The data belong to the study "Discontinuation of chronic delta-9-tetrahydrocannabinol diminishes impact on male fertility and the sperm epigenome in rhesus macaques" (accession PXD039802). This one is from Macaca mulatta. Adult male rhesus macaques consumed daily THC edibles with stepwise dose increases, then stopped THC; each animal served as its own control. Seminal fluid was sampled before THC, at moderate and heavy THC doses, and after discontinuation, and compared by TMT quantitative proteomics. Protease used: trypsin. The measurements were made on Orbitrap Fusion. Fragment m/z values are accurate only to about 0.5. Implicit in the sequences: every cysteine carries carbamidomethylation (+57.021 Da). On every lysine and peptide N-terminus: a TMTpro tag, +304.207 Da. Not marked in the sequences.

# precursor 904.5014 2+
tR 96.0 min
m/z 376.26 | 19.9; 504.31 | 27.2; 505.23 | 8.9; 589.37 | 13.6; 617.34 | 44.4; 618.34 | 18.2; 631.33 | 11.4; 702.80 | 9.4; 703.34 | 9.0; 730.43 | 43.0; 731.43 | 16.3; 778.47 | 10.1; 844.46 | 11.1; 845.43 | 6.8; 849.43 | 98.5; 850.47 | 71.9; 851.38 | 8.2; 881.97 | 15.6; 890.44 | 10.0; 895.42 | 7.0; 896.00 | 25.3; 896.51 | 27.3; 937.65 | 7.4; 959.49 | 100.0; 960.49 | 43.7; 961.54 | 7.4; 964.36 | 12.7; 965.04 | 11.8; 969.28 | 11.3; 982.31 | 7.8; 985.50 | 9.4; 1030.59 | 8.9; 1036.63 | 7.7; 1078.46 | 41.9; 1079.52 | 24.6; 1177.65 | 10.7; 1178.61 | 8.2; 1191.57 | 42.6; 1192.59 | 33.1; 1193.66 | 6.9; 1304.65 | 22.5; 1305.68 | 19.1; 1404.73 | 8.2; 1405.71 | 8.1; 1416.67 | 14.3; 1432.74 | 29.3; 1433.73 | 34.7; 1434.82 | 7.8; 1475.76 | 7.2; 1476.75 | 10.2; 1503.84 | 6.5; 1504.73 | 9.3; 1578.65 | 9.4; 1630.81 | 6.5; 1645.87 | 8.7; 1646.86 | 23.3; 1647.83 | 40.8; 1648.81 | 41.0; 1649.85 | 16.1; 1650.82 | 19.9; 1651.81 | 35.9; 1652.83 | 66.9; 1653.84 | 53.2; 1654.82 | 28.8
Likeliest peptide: AQIINDAFNLASAR (firm, 99%)
Modified residues: only the fixed ones
Precursor mass error: -1.7 ppm
Bond coverage: 10 of 13
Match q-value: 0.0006
Protein: Aminopeptidase (ANPEP, F6VKN1)
Position in protein: 658-671
Order taken from the database: N9-L10, S12-R14
Matched peaks:
ion	m/z
b1	376.26
b2	504.31
b2 M+1	505.23
a3	589.37
b3	617.34
b3 M+1	618.34
y6	631.33
b4	730.43
b4 M+1	731.43
y7	778.47
b5	844.46
b5 M+1	845.43
y8	849.43
p-18^2	895.42
b6	959.49
b6 M+1	960.49
y9	964.36
b7	1030.59
y10	1078.46
y10 M+1	1079.52
b8	1177.65
b8 M+1	1178.61
y11	1191.57
y11 M+1	1192.59
y12	1304.65
y12 M+1	1305.68
b10	1404.73
b10 M+1	1405.71
y13	1432.74
b11	1475.76